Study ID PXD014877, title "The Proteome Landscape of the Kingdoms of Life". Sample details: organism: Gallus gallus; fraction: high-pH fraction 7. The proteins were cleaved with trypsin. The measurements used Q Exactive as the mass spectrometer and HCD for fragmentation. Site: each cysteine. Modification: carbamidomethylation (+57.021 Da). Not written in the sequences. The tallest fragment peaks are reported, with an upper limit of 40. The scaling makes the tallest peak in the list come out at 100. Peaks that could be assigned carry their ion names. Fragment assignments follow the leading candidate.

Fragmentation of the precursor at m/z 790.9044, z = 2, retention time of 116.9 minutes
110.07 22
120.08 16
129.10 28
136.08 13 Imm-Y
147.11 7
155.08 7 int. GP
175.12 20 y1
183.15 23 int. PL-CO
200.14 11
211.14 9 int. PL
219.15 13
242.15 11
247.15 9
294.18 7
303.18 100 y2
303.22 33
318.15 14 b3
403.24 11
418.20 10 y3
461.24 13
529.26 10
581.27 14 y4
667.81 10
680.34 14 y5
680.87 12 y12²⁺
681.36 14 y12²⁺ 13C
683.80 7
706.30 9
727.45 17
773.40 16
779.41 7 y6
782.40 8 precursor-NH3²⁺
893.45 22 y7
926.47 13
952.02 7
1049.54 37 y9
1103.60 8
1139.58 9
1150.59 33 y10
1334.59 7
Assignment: YGPLTGVNVVYDQR (confidence 99%)
Mods: none
Elemental formula: C71H109N19O22
Precursor error: -3.3 ppm
Explained intensity: 55%
Backbone bonds with an ion: 11 of 13
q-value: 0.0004
Order not shown by the fragments: Y1-G2, G6-V7